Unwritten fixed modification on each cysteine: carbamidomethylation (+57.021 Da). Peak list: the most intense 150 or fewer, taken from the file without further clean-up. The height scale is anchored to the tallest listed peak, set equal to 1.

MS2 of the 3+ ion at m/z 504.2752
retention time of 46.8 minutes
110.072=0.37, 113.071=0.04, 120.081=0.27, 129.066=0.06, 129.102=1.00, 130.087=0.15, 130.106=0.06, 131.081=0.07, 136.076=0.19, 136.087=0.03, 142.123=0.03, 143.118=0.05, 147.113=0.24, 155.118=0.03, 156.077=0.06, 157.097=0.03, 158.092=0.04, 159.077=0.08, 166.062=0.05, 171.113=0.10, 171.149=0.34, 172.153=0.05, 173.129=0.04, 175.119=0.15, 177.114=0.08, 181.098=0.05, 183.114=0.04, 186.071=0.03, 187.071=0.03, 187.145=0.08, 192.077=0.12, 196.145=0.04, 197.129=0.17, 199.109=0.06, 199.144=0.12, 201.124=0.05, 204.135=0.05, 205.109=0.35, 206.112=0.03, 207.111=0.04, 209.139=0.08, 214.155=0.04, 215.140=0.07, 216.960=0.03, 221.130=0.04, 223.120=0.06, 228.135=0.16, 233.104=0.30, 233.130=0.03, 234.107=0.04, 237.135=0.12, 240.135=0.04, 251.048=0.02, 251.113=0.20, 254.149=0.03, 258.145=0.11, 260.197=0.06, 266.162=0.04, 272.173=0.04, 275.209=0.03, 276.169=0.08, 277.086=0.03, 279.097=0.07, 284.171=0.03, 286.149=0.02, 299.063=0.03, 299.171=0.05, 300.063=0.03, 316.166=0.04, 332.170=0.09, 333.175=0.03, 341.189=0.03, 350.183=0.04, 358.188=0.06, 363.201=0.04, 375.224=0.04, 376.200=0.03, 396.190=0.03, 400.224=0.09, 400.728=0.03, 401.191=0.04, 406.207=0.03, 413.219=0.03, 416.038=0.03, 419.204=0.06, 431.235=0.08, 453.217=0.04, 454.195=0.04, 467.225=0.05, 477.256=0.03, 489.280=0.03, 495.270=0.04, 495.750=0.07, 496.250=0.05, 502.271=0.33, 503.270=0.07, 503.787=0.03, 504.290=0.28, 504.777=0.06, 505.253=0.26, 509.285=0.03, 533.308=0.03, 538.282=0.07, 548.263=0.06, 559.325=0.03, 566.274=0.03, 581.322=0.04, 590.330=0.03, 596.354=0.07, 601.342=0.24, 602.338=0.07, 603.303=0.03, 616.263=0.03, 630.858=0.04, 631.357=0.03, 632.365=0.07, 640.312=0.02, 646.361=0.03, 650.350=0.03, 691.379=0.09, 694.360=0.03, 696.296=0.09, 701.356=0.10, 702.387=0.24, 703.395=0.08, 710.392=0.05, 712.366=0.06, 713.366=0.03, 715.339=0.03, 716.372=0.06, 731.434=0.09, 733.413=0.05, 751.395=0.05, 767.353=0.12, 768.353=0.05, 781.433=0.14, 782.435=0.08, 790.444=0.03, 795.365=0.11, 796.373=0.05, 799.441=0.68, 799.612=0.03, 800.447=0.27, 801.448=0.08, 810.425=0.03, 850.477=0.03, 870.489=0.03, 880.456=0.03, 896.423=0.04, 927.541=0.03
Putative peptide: (+42.01)-AHVSFKPTVAQQR (probable)
PTMs: acetylation on the N-terminus
Molecular formula: C67H107N21O19
Calculated monoisotopic mass: 1509.8052 Da
Intensity explained: 35%
Cleavages seen: 9 of 12
Protein: Inter-alpha-trypsin inhibitor heavy chain H2 (ITIH2, P19823)
Residues whose order the peaks leave open: A1-H2, S4-F5
Matched peaks: 799.441 y7, 110.072 immonium H, 502.271 y4, 233.104 b2-H2O, 120.081 immonium F, 800.447 y7 iso1, 702.387 y6, 601.342 y5, 251.113 b2, 175.119 y1, 781.433 y7-H2O, 332.170 b3-H2O, 400.224 y7 2+, 703.395 y6 iso1, 431.235 y3, 782.435 y7-H2O iso1, 801.448 y7 iso2, 503.270 y4 iso1, 712.366 b6, 223.120 a2, 419.204 b4-H2O, 299.171 VAQ internal, 350.183 b3, 363.201 SFK internal, 234.107 b2-H2O iso1, 630.858 y11 2+, 158.092 y1-NH3, 581.322 y10 2+, 333.175 b3-H2O iso1, 400.728 y7 2+ iso1, 566.274 b5-H2O, 631.357 y11 2+ iso1, 694.360 b6-H2O, 713.366 b6 iso1, 927.541 y8, 286.149 y2-NH3

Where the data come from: Taxon: Homo sapiens. Conditions of this sample: material: wound fluid; clinical group: fingertip amputation wound; treatment: silicone finger cap. Peptides were generated by digestion with trypsin. Mass spectrometer used: Q Exactive HF.